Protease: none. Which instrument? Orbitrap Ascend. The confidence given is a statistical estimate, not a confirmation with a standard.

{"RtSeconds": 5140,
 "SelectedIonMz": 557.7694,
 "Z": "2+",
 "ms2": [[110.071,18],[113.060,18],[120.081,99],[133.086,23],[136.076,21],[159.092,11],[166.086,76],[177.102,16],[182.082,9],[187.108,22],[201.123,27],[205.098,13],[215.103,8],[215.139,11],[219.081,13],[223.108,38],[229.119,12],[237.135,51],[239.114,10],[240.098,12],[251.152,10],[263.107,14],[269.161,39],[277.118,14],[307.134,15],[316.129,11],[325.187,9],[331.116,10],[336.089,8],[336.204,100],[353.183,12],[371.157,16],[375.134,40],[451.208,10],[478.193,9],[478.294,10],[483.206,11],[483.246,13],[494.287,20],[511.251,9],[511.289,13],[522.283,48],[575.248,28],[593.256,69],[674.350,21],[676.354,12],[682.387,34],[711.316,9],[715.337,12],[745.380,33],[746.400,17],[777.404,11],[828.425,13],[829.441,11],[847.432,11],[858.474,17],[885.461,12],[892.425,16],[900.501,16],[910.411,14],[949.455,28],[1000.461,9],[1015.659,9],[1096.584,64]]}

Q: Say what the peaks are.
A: y1 +F = 166.086, y2 +G = 223.108, y6 = 593.256, b2 +VH = 237.135, b3 +V = 336.204, b4 +W = 522.283, b6 +PG = 676.354, b7 +T = 777.404, b8 +D = 892.425, b9 +G = 949.455, y2-H2O = 205.098, y5-H2O = 478.193, y6-H2O = 575.248, a4 = 494.287, internal PGTD = 371.157, imm. H = 110.071, imm. F = 120.081, imm. W = 159.092

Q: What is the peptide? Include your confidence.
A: {"VHVWPGTDGF": "99%"}

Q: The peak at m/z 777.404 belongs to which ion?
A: Peak at m/z 777.404, assigned b7: the first 7 residues (VHVWPGT), charge 1+.

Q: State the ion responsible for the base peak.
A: The annotation at m/z 336.204 is b3, which stands for the first 3 residues (VHV), charge 1+.